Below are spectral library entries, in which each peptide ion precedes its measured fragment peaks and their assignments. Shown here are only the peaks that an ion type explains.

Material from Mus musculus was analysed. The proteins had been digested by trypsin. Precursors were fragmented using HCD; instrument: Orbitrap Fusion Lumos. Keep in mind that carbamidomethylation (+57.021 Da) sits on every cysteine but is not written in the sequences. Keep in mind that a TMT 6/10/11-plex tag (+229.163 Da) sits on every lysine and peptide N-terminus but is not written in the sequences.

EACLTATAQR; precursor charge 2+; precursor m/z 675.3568
	175.1183; 42 y1
	230.1694; 100 intact tag
	331.2172; 18 a1
	359.2120; 28 b1
	430.2491; 21 b2
	475.2603; 9 y4
	590.2786; 52 b3
	647.3431; 16 y6
	666.3483; 21 precursor-H2O++
	703.3633; 29 b4
	804.4092; 31 b5
	875.4455; 29 b6
	920.4564; 22 y8
	958.4793; 13 b7-H2O
	976.4931; 28 b7
	991.4947; 51 y9
	1047.5294; 13 b8
Assignment confidence: 0.99

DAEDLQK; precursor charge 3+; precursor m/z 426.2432
	230.1700; 16 intact tag
	244.1573; 4 y2-NH3++
	345.1971; 17 b1
	359.2493; 1 y1-NH3
	376.2757; 49 y1
	388.2393; 9 a2
	416.2343; 24 b2
	486.3238; 4 y2-H2O
	487.3078; 27 y2-NH3
	504.3343; 29 y2
	517.2817; 10 a3
	545.2768; 29 b3
	617.4182; 1 y3
	642.2929; 5 b4-H2O
	660.3032; 100 b4
	745.3922; 2 a5
	773.3869; 2 b5
Assignment confidence: 0.99

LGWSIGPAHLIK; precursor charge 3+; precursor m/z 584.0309
	155.0814; 4 GP internal
	223.1553; 11 HL-CO internal
	230.1701; 43 intact tag
	251.1502; 10 HL internal
	306.1562; 4 PAH internal
	315.2594; 5 a1
	343.2545; 10 b1
	370.2553; 10 y4++
	376.2759; 82 y1
	400.2760; 11 b2
	474.2950; 4 y7-NH3++
	482.8112; 4 y7++
	489.3601; 100 y2
	558.3602; 9 a3
	574.8250; 7 b9++
	586.3553; 22 b3
	602.4442; 77 y3
	645.3923; 8 a4
	655.3770; 12 b4-H2O
	673.3872; 63 b4
	739.5031; 17 y4
	758.4764; 14 a5
	768.4604; 7 b5-H2O
	786.4716; 21 b5
	810.5402; 8 y5
	843.4924; 58 b6
	907.5923; 4 y6
	908.5963; 5 y6 M+1
	940.5466; 4 b7
	964.6136; 6 y7
	965.6168; 7 y7 M+1
	983.5871; 23 a8
	984.5902; 28 a8 M+1
	1011.5820; 39 b8
Assignment confidence: 0.99